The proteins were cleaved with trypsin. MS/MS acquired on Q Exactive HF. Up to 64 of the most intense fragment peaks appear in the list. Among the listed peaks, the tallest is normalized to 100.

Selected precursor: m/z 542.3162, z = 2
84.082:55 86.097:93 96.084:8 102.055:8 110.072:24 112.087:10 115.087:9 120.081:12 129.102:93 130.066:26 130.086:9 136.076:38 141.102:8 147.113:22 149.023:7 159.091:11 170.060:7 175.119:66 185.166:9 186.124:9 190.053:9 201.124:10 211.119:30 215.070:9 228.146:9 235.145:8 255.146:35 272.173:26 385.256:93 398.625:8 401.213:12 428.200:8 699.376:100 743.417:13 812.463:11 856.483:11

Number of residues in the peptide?
10 residues long.

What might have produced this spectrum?
ARLSGVDLPR (almost certain, 98%)

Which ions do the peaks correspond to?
{"Imm-L/I": 86.097, "Imm-R-NH3": 112.087, "y1": 175.119, "int. LS": 201.124, "b2-NH3": 211.119, "b2": 228.146, "y2-NH3": 255.146, "y2": 272.173, "y3": 385.256, "b7": 699.376, "y7": 743.417, "b8": 812.463, "y8": 856.483}

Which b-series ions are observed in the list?
b2, b7 and b8.